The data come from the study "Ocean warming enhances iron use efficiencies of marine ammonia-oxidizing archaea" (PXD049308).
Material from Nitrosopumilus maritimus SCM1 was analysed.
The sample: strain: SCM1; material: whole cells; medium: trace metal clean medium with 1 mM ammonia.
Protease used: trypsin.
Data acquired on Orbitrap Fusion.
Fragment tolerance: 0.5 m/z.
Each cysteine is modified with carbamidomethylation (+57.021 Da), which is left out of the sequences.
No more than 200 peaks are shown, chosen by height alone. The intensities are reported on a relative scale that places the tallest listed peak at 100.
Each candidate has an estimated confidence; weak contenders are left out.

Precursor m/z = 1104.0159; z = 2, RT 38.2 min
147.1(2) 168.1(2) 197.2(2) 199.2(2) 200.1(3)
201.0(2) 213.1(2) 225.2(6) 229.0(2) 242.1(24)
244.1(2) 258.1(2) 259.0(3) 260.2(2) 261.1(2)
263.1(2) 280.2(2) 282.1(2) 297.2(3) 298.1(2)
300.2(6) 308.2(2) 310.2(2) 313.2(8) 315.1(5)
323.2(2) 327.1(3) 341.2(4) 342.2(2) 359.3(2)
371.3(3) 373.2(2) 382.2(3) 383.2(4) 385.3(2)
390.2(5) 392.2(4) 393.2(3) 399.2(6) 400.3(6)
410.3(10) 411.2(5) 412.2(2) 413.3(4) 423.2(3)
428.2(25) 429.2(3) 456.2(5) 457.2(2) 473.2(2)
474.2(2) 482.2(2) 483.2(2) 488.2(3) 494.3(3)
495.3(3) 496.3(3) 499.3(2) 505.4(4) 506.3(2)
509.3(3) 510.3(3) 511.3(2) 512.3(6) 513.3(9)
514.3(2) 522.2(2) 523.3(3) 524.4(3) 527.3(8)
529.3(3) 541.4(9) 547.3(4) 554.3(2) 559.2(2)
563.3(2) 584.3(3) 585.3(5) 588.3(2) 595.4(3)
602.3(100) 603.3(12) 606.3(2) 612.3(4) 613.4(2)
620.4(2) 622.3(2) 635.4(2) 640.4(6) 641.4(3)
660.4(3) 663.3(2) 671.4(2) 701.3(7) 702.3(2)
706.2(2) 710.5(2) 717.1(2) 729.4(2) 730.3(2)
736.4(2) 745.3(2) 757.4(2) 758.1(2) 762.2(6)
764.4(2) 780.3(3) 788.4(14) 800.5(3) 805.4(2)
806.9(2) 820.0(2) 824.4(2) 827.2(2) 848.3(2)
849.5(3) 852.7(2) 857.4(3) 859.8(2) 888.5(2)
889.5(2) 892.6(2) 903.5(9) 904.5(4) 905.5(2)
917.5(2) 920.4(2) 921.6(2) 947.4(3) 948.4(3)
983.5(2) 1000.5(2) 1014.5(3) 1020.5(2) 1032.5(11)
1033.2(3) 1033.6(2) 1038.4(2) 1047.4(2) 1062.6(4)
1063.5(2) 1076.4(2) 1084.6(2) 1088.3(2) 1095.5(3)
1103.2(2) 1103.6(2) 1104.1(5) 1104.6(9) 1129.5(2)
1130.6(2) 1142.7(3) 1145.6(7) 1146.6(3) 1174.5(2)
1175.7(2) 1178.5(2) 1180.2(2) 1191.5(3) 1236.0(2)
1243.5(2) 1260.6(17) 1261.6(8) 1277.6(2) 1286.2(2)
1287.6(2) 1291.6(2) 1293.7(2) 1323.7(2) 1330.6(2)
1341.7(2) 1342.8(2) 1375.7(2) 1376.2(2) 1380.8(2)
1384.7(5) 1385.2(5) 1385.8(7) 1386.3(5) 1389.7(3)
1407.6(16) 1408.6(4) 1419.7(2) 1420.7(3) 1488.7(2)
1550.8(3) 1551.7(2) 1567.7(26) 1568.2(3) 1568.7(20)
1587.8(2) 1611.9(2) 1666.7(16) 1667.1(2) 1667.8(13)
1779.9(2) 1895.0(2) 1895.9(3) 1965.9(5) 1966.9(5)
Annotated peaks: y1 = 147.1, b2-NH3 = 225.2, b2 = 242.1, b3 = 313.2, y3-NH3 = 373.2, y3 = 390.2, a4 = 400.3, b4-H2O = 410.3, b4 = 428.2, b4 iso1 = 429.2, y4 = 505.4, a5 = 513.3, b5-H2O = 523.3, b5-NH3 = 524.4, b5 = 541.4, y5-H2O = 584.3, y5-NH3 = 585.3, y5 = 602.3, y5 iso1 = 603.3, a6 = 612.3, b6 = 640.4, b6 iso1 = 641.4, y6 = 701.3, y6 iso1 = 702.3, y7 = 788.4, b7 = 800.5, y8 = 903.5, y8 iso1 = 904.5, b8 = 947.4, y9-H2O = 1014.5, y9 = 1032.5, b9 = 1062.6, b9 iso1 = 1063.5, y10 = 1145.6, y10 iso1 = 1146.6, b10 = 1175.7, y11 = 1260.6, y11 iso1 = 1261.6, y12-H2O = 1389.7, y12 = 1407.6, y12 iso1 = 1408.6, b12 = 1419.7, y13 = 1567.7, b14-H2O = 1587.8, y14 = 1666.7, y15 = 1779.9, y17 = 1965.9, y17 iso1 = 1966.9
Candidates:
1) LQADIVCFDLEDSVPDNEK (99%)
Chemical formula: C94H147N23O36S
Bond coverage: 16 of 18
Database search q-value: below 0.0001
From protein: Citryl-CoA lyase (Nmar_1621, A9A639)
Residues: 25-43
Organism: Nitrosopumilus maritimus
Residues the ladder does not order: L1-Q2, N17-E18